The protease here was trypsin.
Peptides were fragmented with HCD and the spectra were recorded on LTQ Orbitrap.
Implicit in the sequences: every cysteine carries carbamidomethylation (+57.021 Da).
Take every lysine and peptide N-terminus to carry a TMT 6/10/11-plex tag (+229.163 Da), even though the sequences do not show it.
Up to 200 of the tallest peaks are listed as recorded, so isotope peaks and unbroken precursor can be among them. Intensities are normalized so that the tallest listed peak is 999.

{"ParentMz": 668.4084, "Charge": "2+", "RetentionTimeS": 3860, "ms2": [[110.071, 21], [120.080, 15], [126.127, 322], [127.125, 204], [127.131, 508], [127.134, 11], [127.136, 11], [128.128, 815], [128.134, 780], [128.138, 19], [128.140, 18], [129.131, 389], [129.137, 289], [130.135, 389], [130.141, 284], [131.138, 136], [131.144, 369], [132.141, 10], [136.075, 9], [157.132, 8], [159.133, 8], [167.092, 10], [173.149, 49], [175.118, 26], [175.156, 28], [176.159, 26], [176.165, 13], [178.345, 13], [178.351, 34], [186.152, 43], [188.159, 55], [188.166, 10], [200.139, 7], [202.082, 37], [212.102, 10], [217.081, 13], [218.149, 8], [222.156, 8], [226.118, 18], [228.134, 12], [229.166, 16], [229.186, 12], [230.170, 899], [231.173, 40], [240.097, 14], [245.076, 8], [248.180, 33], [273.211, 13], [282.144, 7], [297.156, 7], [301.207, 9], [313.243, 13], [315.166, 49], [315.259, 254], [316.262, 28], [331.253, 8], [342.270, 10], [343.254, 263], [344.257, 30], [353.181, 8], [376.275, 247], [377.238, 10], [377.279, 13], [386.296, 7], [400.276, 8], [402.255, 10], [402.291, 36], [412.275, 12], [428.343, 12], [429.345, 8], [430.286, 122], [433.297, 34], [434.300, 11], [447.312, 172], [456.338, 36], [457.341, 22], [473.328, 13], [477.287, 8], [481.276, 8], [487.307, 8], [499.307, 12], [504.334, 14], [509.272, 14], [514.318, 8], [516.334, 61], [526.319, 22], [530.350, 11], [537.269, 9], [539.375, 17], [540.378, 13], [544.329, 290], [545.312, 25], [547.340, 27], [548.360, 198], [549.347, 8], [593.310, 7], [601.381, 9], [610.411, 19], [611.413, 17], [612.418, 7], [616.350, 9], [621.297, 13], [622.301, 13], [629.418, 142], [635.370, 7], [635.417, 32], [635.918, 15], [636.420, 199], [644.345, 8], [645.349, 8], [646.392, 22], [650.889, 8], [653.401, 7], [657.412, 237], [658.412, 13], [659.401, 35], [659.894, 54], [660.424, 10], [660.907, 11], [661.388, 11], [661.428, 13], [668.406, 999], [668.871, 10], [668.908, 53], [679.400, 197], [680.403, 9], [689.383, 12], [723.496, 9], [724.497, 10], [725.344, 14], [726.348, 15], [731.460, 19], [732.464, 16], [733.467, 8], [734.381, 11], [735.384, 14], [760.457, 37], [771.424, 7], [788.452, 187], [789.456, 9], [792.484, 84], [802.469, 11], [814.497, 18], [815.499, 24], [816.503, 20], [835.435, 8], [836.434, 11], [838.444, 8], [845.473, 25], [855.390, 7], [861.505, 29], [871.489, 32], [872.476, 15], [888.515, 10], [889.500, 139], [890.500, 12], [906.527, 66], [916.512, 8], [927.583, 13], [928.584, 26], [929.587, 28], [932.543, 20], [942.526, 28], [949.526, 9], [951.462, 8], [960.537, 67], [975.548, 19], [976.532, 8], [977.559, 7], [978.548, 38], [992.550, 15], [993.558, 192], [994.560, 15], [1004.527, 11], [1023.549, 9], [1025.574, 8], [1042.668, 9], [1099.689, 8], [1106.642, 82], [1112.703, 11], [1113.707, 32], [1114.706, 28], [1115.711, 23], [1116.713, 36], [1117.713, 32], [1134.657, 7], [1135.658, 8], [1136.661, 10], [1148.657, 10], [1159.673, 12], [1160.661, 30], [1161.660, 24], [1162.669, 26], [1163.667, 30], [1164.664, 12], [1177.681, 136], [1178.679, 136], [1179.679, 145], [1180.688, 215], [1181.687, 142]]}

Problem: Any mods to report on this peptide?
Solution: No reportable modification.

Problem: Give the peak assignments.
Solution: 668.406 [prec^2] | 230.170 [cleaved tag] | 128.128 [tag reporter] | 128.134 [tag reporter] | 127.131 [tag reporter] | 129.131 [tag reporter] | 130.135 [tag reporter] | 131.144 [tag reporter] | 126.127 [tag reporter] | 544.329 [b3] | 129.137 [tag reporter] | 130.141 [tag reporter] | 343.254 [b1] | 315.259 [a1] | 376.275 [y1] | 657.412 [b4] | 127.125 [tag reporter] | 548.360 [y3] | 679.400 [y4] | 993.558 [y7] | 788.452 [b5] | 447.312 [y2] | 629.418 [a4] | 889.500 [b6] | 131.138 [tag reporter] | 430.286 [b2] | 792.484 [y5] | 960.537 [b7] | 906.527 [y6] | 516.334 [a3] | 659.894 [prec-NH3^2] | 668.908 [prec^2 iso1] | 315.166 [int SNL] | 231.173 [cleaved tag iso1] | 202.082 [int SN] | 760.457 [a5] | 402.291 [a2] | 659.401 [prec-H2O^2] | 871.489 [b6-H2O] | 344.257 [b1 iso1] | 861.505 [a6] | 942.526 [b7-H2O] | 316.262 [a1 iso1] | 526.319 [b3-H2O] | 932.543 [a7] | 128.138 [tag reporter] | 975.548 [y7-H2O] | 128.140 [tag reporter] | 872.476 [b6-NH3] | 994.560 [y7 iso1] | 377.279 [y1 iso1] | 658.412 [b4 iso1] | 412.275 [b2-H2O] | 890.500 [b6 iso1] | 228.134 [int NL] | 127.136 [tag reporter] | 530.350 [y3-H2O] | 127.134 [tag reporter] | 661.388 [y4-H2O] | 888.515 [y6-H2O] | 132.141 [tag reporter iso1] | 680.403 [y4 iso1] | 789.456 [b5 iso1] | 976.532 [y7-NH3] | 297.156 [int SNL-H2O] | 200.139 [int NL-CO] | 771.424 [b5-NH3]

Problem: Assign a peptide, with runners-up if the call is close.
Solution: LSNLMTAK
Match confidence: secure, 99%
Runners-up: none in contention

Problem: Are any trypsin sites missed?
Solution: No missed cleavages.

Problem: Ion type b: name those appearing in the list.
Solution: b1, b2, b3, b4, b5, b6 and b7.

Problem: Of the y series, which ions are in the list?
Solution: y1, y2, y3, y4, y5, y6 and y7.

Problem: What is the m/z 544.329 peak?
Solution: m/z 544.329 = b3; the first 3 residues (LSN), charge 1+.